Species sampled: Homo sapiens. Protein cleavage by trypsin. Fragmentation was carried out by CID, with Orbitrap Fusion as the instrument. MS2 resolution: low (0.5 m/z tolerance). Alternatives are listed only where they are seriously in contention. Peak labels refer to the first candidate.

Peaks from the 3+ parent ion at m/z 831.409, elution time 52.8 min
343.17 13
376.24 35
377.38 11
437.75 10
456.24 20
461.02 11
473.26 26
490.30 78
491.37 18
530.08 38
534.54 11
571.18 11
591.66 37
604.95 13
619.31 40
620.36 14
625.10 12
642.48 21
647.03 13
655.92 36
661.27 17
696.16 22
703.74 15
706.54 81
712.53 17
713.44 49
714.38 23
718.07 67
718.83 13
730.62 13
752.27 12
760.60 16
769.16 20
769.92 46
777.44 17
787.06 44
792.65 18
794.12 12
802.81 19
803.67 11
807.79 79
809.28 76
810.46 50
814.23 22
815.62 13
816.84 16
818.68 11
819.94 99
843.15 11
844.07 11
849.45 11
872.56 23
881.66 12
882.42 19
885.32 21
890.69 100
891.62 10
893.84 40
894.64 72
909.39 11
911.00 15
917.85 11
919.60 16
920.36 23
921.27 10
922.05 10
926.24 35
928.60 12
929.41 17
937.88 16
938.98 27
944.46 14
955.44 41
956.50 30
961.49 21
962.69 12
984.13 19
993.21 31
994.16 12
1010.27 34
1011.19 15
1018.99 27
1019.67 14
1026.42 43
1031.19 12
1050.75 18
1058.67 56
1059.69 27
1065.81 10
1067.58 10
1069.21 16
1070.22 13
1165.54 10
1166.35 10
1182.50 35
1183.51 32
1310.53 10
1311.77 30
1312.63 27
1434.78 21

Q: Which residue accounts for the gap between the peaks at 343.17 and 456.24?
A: The spacing of 113.07 matches leucine or isoleucine (L/I), whose residue mass is 113.08.

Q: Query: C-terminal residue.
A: Lysine (K).

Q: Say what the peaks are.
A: 376.24 [y1 +K[TMT6plex]]; 490.30 [y2 +N]; 619.31 [y3 +E]; 706.54 [y4 +S]; 920.36 [y6 +LT]; 1067.58 [y7 +M[Oxidation]]; 1310.53 [y9 +EN]; 712.53 [y10(2+) +I]; 890.69 [y13(2+) +IEN]; 926.24 [y14(2+) +A]; 961.49 [y15(2+) +A]; 1018.99 [y16(2+) +D]; 343.17 [b3 +NNN]; 456.24 [b4 +I]; 571.18 [b5 +D]; 955.44 [b9]; 1182.50 [b11 +NI]; 1311.77 [b12 +E]; 787.06 [b14(2+) +NM[Oxidation]]; 893.84 [b16(2+) +LT]; 473.26 [y2-NH3]; 928.60 [b17-H2O(2+)]; 993.21 [b18-H2O(2+)]; 591.66 [b11(2+) or y8(2+)]; 713.44 [b13(2+) or b7]; 377.38 [y1 iso1]; 491.37 [y2 iso1]; 620.36 [y3 iso1]; 921.27 [y6 iso1]; 956.50 [b9 iso1]; 1183.51 [b11 iso1]; 1312.63 [b12 iso1]

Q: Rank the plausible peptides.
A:
1. NNNIDAAIENIENM[Oxidation]LTSENK[TMT6plex] (prob. 0.99)

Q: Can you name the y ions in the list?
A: y1, y2, y3, y4, y6, y7, y9, y10, y13, y14, y15 and y16.

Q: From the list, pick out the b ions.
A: b3, b4, b5, b9, b11, b12, b14 and b16.

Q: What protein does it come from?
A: Leucine-rich PPR motif-containing protein, mitochondrial (LRPPRC, P42704), residues 1190 to 1209.

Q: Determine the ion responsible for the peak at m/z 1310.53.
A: Assignment for m/z 1310.53: y9, i.e. the last 9 residues (ENMLTSENK), charge 1+.